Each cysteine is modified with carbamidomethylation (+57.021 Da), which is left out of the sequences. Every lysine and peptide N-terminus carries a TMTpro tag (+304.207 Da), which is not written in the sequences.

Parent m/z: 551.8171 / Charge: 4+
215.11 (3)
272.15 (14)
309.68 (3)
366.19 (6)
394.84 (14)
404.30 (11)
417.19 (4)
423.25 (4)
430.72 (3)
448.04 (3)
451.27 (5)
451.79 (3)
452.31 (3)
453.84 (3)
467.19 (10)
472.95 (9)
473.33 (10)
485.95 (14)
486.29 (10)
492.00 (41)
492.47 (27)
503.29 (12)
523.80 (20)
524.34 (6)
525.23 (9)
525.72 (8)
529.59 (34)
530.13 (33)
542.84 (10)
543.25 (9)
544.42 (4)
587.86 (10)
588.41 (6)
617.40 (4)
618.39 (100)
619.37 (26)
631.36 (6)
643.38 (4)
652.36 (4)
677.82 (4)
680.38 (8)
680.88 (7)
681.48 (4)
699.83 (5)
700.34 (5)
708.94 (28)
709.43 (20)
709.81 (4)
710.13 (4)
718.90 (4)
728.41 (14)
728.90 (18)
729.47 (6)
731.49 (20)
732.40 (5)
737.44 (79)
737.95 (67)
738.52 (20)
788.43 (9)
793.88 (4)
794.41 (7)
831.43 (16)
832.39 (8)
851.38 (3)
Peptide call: VVDIGGGQGHLVHTLLER (almost certain, 99%)
Modified residues: only the fixed ones
Calculated monoisotopic mass: 2203.2398 Da
Matched intensity: 49%
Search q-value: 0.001
Organism: Streptomyces formicae
Cleavage: one end was not made by the enzyme
Ion assignments:
215.11 (3) ?
272.15 (14) ?
309.68 (3) ?
366.19 (6) ?
394.84 (14) ?
404.30 (11) b1
417.19 (4) y3
423.25 (4) ?
430.72 (3) ?
448.04 (3) ?
451.27 (5) ?
451.79 (3) ?
452.31 (3) ?
453.84 (3) ?
467.19 (10) ?
472.95 (9) y13³⁺
473.33 (10) ?
485.95 (14) ?
486.29 (10) ?
492.00 (41) y14³⁺
492.47 (27) ?
503.29 (12) b2
523.80 (20) ?
524.34 (6) ?
525.23 (9) ?
525.72 (8) ?
529.59 (34) y15³⁺
530.13 (33) ?
542.84 (10) ?
543.25 (9) ?
544.42 (4) ?
587.86 (10) y10²⁺
588.41 (6) ?
617.40 (4) ?
618.39 (100) b3
619.37 (26) b3 isotope
631.36 (6) y5
643.38 (4) ?
652.36 (4) ?
677.82 (4) ?
680.38 (8) y12²⁺
680.88 (7) ?
681.48 (4) ?
699.83 (5) ?
700.34 (5) ?
708.94 (28) y13²⁺
709.43 (20) ?
709.81 (4) ?
710.13 (4) ?
718.90 (4) b12²⁺
728.41 (14) y14-H2O²⁺
728.90 (18) ?
729.47 (6) ?
731.49 (20) b4
732.40 (5) b4 isotope
737.44 (79) y14²⁺
737.95 (67) ?
738.52 (20) ?
788.43 (9) b5
793.88 (4) y15²⁺
794.41 (7) ?
831.43 (16) ?
832.39 (8) ?
851.38 (3) y16²⁺

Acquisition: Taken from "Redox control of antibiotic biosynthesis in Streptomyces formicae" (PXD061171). Species: Streptomyces formicae. Sample conditions: material: whole-cell biomass; medium: SFM agar; time: 5 days growth. Digestion protease: trypsin. The peptide ions were fragmented by CID; the mass spectrometer was Orbitrap Eclipse. Fragments were measured at unit resolution, so match them within 0.5 m/z.